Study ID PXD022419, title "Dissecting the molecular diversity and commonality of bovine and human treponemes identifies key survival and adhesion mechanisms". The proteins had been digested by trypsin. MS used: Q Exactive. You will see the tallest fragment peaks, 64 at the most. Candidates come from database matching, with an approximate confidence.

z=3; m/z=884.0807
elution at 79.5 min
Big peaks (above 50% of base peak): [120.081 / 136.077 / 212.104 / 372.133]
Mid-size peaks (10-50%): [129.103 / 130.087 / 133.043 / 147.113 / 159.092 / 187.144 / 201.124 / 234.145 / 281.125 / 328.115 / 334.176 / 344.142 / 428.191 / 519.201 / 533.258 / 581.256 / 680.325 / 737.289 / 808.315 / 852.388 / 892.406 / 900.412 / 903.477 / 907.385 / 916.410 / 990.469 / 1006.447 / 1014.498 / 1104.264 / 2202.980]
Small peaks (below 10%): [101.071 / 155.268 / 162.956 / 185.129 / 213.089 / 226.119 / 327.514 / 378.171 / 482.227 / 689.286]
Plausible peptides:
1. VPDDM(ox)YAVVPNC(cam)FLLGYVDMTSK (confidence 0.90)
PTMs: oxidation on M5 and carbamidomethylation on C12
Calculated mass: 2649.2165 Da
Intensity explained: 65%
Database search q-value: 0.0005
Residues whose order the peaks leave open: V1-Y6, P10-L15, G16-Y17, D19-T21
Annotation: 120.081 (Imm-F), 129.103 (y1-18), 130.087 (y1-17), 133.043 (Imm-C(cam)), 136.077 (Imm-Y), 147.113 (y1), 159.092 (y3-18^2+), 212.104 (internal PN), 234.145 (y2), 328.115 (internal PDD), 334.176 (internal YAV), 372.133 (internal PNC(cam)), 519.201 (internal PNC(cam)F), 581.256 (y5), 680.325 (y6), 737.289 (b6), 808.315 (b7), 900.412 (y8), 907.385 (b8), 1006.447 (b9)